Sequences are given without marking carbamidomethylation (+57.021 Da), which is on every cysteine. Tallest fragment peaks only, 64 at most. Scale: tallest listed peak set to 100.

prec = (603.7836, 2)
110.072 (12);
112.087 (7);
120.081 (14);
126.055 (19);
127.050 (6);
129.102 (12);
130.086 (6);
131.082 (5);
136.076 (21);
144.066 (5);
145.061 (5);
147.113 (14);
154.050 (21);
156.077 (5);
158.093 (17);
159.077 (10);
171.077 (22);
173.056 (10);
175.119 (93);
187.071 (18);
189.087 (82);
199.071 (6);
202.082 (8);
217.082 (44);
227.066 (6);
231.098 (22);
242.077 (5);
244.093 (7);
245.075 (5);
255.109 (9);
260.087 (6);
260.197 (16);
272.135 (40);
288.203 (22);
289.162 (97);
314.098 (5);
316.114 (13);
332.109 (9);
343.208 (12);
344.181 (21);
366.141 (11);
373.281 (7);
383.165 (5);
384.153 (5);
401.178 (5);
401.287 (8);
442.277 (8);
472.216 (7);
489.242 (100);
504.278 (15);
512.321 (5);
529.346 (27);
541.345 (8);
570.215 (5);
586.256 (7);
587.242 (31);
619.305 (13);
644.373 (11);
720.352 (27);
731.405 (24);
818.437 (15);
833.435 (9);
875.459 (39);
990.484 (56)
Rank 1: SEDGSSDQLLR [99%]
Mods: none | Formula: C47H79N15O22 | Precursor mass error: +0.2 ppm | Bonds covered: 9 of 10 | Order taken from the database: S1-E2
Interpreted peaks: 112.09 (R-NH3 immonium); 158.09 (y1-NH3); 175.12 (y1); 189.09 (a2); 199.07 (b2-H2O); 217.08 (b2); 242.08 (int. DGS-H2O); 260.09 (int. DGS); 288.20 (y2); 314.10 (b3-H2O); 332.11 (b3); 401.29 (y3); 512.32 (y4-NH3); 529.35 (y4); 644.37 (y5); 731.41 (y6); 818.44 (y7); 875.46 (y8); 990.48 (y9)

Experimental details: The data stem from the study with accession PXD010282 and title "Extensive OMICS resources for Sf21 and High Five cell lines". Species in the dataset: Spodoptera frugiperda and Trichoplusia ni. Sample details: strain: Sf21; material: cells; extract: tryptic peptides, high pH reversed-phase prefractionated; method: MaxQuant Andromeda peak list, HCD FTMS. Protease: trypsin. Fragments with a clear isotope pattern were recalculated as singly charged ions.